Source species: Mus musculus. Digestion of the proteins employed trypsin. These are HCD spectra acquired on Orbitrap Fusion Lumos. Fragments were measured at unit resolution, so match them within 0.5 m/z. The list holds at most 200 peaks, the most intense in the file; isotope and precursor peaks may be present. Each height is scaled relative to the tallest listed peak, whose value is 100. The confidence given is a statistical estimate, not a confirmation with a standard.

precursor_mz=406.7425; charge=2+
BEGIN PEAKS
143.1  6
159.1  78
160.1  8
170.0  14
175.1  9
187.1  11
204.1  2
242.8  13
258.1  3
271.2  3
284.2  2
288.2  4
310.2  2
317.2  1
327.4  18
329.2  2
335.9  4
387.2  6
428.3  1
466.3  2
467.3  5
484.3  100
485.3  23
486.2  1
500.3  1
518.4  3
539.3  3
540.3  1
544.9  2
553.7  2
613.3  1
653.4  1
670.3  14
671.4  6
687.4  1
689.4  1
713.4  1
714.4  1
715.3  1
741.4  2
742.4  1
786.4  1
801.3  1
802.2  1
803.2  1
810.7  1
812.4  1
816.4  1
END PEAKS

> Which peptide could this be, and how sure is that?
AAWPVLR
Confidence: 99%
Also possible: nothing close

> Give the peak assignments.
143.1,b2+
159.1,imm(W)
175.1,y1+
242.8,y4++
271.2,y2-NH3+
288.2,y2+
329.2,b3+
335.9,y5++
387.2,y3+
467.3,y4-NH3+
484.3,y4+
485.3,y4+ isotope
670.3,y5+
671.4,y5+ isotope

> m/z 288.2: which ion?
The signal at m/z 288.2 corresponds to y2+, namely the last 2 residues (LR), charge 1+.

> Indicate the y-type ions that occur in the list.
y1, y2, y3, y4 and y5.